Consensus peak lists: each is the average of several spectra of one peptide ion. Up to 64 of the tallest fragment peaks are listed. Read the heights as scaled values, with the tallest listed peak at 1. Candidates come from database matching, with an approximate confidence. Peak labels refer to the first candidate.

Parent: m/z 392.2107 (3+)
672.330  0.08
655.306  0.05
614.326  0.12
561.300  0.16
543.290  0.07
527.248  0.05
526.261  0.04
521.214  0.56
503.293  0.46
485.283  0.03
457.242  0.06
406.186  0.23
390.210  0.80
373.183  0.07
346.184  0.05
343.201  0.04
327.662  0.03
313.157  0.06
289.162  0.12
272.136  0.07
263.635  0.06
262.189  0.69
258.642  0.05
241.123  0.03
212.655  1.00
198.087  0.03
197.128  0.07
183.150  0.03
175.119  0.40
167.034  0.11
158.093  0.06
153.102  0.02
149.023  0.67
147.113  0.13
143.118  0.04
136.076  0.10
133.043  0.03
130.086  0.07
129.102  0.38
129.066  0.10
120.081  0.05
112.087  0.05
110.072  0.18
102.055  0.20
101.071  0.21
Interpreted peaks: 101.071 (Imm-Q); 112.087 (Imm-R-NH3); 158.093 (y1-NH3+); 175.119 (y1+); 263.635 (b5-H2O++); 272.136 (y2-NH3+); 289.162 (y2+); 327.662 (b6-H2O++); 343.201 (b3+); 373.183 (y3-NH3+); 390.210 (y3+); 457.242 (b4+); 485.283 (y4-H2O+); 503.293 (y4+); 526.261 (b5-H2O+); 527.248 (b5-NH3+); 614.326 (y5-NH3+); 655.306 (b6-NH3+); 672.330 (b6+)
Possible identities:
  KVDNSQITNR, probability 99%
Chemical formula: C47H83N17O18
Share of listed intensity explained: 35%
Cleavages seen: 6 of 9
Order not shown by the fragments: K1-D3, S5-Q6

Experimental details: The sample derives from Escherichia coli. Tandem mass spectra were obtained by HCD.